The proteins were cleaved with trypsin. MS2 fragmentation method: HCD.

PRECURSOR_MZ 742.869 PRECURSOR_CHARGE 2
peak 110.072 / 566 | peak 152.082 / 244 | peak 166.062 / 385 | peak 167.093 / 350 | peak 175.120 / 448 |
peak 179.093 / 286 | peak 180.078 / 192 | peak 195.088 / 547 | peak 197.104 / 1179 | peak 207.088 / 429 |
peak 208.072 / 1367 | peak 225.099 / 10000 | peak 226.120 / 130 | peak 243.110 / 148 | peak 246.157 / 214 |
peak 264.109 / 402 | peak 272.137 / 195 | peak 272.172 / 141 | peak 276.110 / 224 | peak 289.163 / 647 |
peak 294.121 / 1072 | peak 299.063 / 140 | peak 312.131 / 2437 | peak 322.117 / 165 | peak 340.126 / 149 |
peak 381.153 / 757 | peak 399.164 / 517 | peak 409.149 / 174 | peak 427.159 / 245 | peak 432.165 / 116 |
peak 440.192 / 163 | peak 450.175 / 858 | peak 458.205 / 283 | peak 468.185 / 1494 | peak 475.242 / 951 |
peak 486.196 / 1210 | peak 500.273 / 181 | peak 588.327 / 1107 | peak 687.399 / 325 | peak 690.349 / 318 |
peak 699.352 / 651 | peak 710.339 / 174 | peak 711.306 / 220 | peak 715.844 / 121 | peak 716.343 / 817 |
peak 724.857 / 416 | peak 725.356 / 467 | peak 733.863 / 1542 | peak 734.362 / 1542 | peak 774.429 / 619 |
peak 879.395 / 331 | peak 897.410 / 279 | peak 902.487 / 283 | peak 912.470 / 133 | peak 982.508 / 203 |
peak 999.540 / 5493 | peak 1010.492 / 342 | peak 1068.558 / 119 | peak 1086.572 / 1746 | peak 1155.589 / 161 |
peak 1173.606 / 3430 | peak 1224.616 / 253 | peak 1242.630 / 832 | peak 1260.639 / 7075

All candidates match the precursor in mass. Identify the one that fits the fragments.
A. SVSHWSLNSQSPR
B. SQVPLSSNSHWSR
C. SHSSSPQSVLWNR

Choice C (SHSSSPQSVLWNR).

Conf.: very high, 99%
Peak assignments:
110.072 imm(H)
175.120 y1+
197.104 a2+
207.088 b2-H2O+
225.099 b2+
226.120 PQ internal
272.137 y2-NH3+
289.163 y2+
294.121 b3-H2O+
312.131 b3+
381.153 b4-H2O+
399.164 b4+
458.205 a5+
468.185 b5-H2O+
475.242 y3+
486.196 b5+
500.273 y8++
588.327 y4+
687.399 y5+
690.349 y12-H2O++
699.352 y12++
711.306 b7+
733.863 prec-H2O++
734.362 prec-NH3++
774.429 y6+
879.395 b9-H2O+
897.410 b9+
902.487 y7+
982.508 y8-NH3+
999.540 y8+
1010.492 b10+
1068.558 y9-H2O+
1086.572 y9+
1155.589 y10-H2O+
1173.606 y10+
1242.630 y11-H2O+
1260.639 y11+